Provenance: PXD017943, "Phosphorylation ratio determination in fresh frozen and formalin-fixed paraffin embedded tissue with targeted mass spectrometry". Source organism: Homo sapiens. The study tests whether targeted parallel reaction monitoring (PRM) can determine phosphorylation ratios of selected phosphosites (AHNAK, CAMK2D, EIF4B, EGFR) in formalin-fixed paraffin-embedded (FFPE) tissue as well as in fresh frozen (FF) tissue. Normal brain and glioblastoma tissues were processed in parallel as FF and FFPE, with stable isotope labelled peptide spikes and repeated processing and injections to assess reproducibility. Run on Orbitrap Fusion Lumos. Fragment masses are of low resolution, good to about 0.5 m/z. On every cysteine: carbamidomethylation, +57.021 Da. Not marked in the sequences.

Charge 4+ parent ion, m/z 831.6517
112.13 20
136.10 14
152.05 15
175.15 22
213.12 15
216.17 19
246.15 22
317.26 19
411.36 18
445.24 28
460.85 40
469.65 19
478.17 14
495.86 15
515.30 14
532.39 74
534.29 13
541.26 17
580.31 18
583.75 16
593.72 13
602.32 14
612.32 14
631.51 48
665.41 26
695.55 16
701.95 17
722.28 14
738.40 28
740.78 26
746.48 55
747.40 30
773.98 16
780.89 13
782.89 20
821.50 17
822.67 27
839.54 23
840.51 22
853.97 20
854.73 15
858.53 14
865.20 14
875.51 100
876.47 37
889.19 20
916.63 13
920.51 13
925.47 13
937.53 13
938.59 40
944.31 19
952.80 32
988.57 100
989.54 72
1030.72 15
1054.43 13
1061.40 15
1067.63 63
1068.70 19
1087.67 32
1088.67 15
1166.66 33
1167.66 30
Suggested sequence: TPQGPVSATVEVSS[+79.9663]PTGFAQSQVLEDVSQAAR
Reliability: leaning, 65%
Could also be: TPQGPVSATVEVSSPTGFAQS[+79.9663]QVLEDVSQAAR [doubtful, 15%]; TPQGPVSATVEVSSPT[+79.9663]GFAQSQVLEDVSQAAR [doubtful, 10%]; TPQGPVSATVEVS[+79.9663]SPTGFAQSQVLEDVSQAAR [doubtful, 5%]
Protein's organism: Homo sapiens
Measured neutral mass: 3322.578 Da
Annotation (top candidate):
y9: 988.57
y8: 875.51
y5: 532.39
y9 M+1: 989.54
b11: 1067.63
y7: 746.48
y6: 631.51
b10: 938.59
y8 M+1: 876.47
b12: 1166.66
y18(2+): 952.80
y10: 1087.67
b12 M+1: 1167.66
y7 M+1: 747.40
y4: 445.24
b8: 738.40
b9: 839.54
y1: 175.15
y2: 246.15
y3: 317.26
b11 M+1: 1068.70
b6: 580.31
b9-H2O: 821.50
y20-H3PO4(2+): 1030.72
y10 M+1: 1088.67
y8-NH3: 858.53
y5-NH3: 515.30
b10-H2O: 920.51